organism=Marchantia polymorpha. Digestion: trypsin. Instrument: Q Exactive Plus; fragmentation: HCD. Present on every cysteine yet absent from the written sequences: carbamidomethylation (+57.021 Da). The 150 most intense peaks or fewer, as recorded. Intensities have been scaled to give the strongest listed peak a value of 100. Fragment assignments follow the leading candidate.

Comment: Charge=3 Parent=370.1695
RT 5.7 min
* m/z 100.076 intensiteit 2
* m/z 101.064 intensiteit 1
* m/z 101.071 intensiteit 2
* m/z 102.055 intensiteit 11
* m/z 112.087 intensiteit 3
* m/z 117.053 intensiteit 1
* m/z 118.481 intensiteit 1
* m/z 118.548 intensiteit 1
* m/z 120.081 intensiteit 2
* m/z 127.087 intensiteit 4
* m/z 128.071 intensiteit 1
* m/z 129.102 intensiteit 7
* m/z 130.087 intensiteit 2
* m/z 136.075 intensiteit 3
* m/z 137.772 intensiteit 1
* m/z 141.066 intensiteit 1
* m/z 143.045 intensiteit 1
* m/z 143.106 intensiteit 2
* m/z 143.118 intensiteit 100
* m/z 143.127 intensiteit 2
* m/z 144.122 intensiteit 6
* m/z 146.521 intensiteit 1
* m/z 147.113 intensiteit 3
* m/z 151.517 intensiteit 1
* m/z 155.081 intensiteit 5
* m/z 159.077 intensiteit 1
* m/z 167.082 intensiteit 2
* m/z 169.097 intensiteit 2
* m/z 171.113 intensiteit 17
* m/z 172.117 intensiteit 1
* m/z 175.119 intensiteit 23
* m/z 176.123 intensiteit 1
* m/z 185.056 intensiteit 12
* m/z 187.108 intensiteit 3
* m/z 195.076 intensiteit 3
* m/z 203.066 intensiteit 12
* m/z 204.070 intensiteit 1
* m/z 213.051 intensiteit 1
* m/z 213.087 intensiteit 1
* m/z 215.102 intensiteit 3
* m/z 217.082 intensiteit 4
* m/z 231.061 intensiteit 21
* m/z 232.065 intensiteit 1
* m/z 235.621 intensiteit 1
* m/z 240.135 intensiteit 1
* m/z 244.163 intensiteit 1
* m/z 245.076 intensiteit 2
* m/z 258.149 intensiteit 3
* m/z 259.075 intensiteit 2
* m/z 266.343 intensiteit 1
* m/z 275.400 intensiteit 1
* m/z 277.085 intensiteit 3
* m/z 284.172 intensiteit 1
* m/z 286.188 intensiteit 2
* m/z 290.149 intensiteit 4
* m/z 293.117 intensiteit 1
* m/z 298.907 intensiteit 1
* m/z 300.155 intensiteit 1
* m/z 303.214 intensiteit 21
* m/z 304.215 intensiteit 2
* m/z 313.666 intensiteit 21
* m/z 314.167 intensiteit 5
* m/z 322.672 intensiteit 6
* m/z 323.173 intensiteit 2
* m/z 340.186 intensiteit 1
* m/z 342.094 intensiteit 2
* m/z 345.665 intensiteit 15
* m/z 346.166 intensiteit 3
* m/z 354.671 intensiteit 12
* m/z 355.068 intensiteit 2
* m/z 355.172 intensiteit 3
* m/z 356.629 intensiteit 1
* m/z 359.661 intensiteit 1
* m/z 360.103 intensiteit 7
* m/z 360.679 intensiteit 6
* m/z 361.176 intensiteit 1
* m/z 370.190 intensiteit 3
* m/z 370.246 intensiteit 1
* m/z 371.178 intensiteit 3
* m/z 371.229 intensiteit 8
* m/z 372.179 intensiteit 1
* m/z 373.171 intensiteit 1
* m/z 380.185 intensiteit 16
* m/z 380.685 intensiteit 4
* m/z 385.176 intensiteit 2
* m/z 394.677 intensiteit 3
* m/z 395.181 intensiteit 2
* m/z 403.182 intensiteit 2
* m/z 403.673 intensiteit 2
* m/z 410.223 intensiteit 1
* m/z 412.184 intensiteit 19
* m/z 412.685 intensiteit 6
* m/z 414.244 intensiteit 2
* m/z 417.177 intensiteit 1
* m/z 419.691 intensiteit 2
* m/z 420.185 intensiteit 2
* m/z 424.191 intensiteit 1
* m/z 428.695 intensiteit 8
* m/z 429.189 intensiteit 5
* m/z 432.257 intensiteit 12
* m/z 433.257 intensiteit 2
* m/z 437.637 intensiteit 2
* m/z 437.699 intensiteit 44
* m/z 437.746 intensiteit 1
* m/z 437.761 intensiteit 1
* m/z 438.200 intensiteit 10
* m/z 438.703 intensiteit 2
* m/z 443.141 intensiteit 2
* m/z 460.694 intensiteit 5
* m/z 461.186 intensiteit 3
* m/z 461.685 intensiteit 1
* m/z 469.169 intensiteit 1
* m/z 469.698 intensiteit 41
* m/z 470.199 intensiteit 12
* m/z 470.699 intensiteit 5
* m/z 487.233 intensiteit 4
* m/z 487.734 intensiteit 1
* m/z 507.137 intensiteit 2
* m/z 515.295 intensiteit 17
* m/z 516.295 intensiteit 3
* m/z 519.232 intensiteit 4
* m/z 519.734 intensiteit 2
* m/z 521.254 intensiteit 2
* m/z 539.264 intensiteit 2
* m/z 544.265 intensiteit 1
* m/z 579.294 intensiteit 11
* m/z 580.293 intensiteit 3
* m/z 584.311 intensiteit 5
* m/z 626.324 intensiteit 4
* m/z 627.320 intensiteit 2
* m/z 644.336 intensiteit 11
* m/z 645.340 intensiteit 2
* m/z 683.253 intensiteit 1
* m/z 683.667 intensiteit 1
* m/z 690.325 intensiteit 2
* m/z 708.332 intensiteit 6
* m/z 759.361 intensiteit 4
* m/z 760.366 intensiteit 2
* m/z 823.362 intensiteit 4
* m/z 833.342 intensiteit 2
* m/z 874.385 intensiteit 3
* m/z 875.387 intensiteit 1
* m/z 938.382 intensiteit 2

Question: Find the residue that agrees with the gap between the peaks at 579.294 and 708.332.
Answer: The gap amounts to 129.038; the matching residue is glutamate (E) at residue mass 129.043.

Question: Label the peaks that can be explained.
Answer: 102.055: immonium E | 112.087: immonium R-NH3 | 143.118: a2 | 144.122: a2 isotope | 171.113: b2 | 172.117: b2 isotope | 175.119: y1 | 176.123: y1 isotope | 187.108: VD-CO internal | 203.066: DD-CO internal | 204.070: DD-CO internal isotope | 215.102: VD internal | 217.082: DE-CO internal | 231.061: DD internal | 232.065: DD internal isotope | 245.076: DE internal | 258.149: y4-CH4SO++ | 259.075: EM[Oxidation]-H2O internal | 277.085: EM[Oxidation] internal | 286.188: y2-NH3 | 290.149: y4++ | 303.214: y2 | 304.215: y2 isotope | 322.672: y5-CH4SO++ | 323.173: y5-CH4SO++ isotope | 342.094: DDE-H2O internal | 345.665: y5-H2O++ | 346.166: y5-H2O++ isotope | 354.671: y5++ | 355.172: y5++ isotope | 360.103: DDE internal | 380.185: y6-CH4SO++ | 380.685: y6-CH4SO++ isotope | 403.182: y6-H2O++ | 403.673: y6-NH3++ | 412.184: y6++ | 412.685: y6++ isotope | 414.244: y3-H2O | 432.257: y3 | 433.257: y3 isotope | 437.699: y7-CH4SO++ | 438.200: y7-CH4SO++ isotope | 438.703: y7-CH4SO++ 2nd isotope | 460.694: y7-H2O++ | 461.186: y7-NH3++ | 461.685: y7-NH3++ isotope | 469.698: y7++ | 470.199: y7++ isotope | 470.699: y7++ 2nd isotope | 487.233: y8-CH4SO++ | 487.734: y8-CH4SO++ isotope | 507.137: DDEM[Oxidation] internal | 515.295: y4-CH4SO | 516.295: y4-CH4SO isotope | 519.232: y8++ | 519.734: y8++ isotope | 579.294: y4 | 580.293: y4 isotope | 644.336: y5-CH4SO | 645.340: y5-CH4SO isotope | 690.325: y5-H2O | 708.332: y5 | 759.361: y6-CH4SO | 760.366: y6-CH4SO isotope | 823.362: y6 | 874.385: y7-CH4SO | 875.387: y7-CH4SO isotope | 938.382: y7

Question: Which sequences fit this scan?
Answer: AVDDEM[Oxidation]EKR (prob. 0.99)

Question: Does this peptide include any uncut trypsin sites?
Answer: Uncut after K8; total 1.

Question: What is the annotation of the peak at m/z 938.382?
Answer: The peak at m/z 938.382 comes from y7, that is, the last 7 residues (DDEMEKR), charge 1+.

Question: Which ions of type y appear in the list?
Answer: y1, y2, y3, y4, y5, y6, y7 and y8.

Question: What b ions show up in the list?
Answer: b2.